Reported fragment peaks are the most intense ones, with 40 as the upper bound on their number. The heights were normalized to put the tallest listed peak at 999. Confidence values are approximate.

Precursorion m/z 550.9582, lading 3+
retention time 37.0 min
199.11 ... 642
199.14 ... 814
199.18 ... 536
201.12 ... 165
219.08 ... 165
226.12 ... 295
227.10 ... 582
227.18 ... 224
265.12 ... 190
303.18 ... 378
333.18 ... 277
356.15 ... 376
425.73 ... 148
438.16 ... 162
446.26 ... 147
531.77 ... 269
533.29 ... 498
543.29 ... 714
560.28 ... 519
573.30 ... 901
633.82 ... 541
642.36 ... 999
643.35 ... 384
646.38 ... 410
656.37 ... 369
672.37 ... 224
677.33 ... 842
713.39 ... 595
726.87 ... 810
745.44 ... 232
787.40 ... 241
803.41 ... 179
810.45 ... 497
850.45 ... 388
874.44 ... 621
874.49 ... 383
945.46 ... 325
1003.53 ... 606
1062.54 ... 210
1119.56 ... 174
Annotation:
303.18	y2 +QR
642.36	y5 +PLE
713.39	y6 +A
850.45	y7 +H
425.73	y7++
1062.54	y9 +PD
531.77	y9++
1119.56	y10 +G
560.28	y10++
633.82	y11++ +F
677.33	y12++ +S
726.87	y13++ +V
199.14	b2 +VV
Sequence: VVVSFGPDHAPLEQR
Confidence: very strong
Monoisotopic mass: 1649.8526 Da; Mass error: +0.1 ppm; Intensity explained: 39%; Bond coverage: 9 of 14; Source protein: site-specific DNA-methyltransferase (adenine-specific) (CT1729, Q8KBQ5); Location: 911-925; Order not fixed by the main ion series: P7-D8, P11-E13, Q14-R15

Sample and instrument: The sample under study is from Chlorobaculum tepidum TLS. Sample details: material: extracellular sulfur globules; time: 40 hours post incubation. The peptides come from proteins digested with trypsin. MS/MS fragmentation: HCD.